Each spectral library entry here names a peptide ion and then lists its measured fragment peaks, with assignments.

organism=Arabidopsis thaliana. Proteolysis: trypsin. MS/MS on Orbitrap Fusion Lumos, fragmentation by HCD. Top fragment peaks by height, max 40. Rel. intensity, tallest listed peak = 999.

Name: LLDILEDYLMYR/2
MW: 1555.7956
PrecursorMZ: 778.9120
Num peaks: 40
120.08 366
133.04 248
136.08 208 Y immonium
175.12 282 y1
179.05 156
199.18 721 a2
201.12 278 internal-LD-28
227.18 401 b2
229.12 170 internal-LD
240.14 253
244.17 209
280.11 161
308.11 124
338.18 118 y2
342.20 999 b3
359.13 122
376.16 114
427.29 129
469.22 133 y3
472.22 139
483.73 157
485.25 109
498.22 182
521.24 135
582.31 114 y4
626.28 263
711.38 123
739.36 325
745.37 585 y5
822.40 133
840.41 218
860.40 360 y6
989.44 668 y7
1041.49 153
1042.52 127
1102.53 781 y8
1181.55 438
1199.55 112
1215.61 237 y9
1330.64 548 y10
Estimated confidence: almost certain, 99%